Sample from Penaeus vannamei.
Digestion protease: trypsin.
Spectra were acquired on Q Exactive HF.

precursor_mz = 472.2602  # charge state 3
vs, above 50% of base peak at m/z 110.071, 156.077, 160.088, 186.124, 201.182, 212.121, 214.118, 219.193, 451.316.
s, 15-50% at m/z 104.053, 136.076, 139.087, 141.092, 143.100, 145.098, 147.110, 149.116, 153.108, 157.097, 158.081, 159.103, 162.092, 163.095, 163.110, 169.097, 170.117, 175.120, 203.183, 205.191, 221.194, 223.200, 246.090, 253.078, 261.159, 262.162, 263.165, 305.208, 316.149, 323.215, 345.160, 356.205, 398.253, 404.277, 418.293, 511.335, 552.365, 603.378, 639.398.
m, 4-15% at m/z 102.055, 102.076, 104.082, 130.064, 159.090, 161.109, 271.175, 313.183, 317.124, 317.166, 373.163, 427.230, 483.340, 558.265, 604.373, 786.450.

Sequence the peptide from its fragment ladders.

The precursor, m/z 472.2602 with charge state 3+, has neutral mass 1413.759 Da.

y fragments, read from the C-terminus, starting with one water and one proton (19.018):
y1 451.316: +432.298 = K(+304.21)
y2 552.365: +101.049 = T
y3 639.398: +87.033 = S
Going from the last y ion to the whole peptide (MH+): 775.37 = a gap, not read here

From a start of one proton (1.007), the b ions read from the N-terminal end:
b2 214.118: +213.111 = a gap, perhaps G + R, or N + V
b3 313.183: +99.065 = V
b4 427.230: +114.047 = N
b5 558.265: +131.035 = M

Between the cleavages of b 558.265 and y 639.398, by the precursor mass: 218.11 = a gap, perhaps A + F

These steps get as far as (213.111 Da)VNM(218.11 Da)STK(itraq8), leaving the gaps open.

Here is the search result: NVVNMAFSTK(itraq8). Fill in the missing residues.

213.111: NV, 213.111 by calculation
218.11: AF, 218.106 by calculation
Calculated mass 1413.759 Da; observed 1413.759 Da.

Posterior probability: 0.99
Peak identities: y1 = 451.316, a2 = 186.124, b2 = 214.118, y2 = 552.365, y3 = 639.398, imm. M = 104.053, b4 = 427.230, b5 = 558.265, b3 = 313.183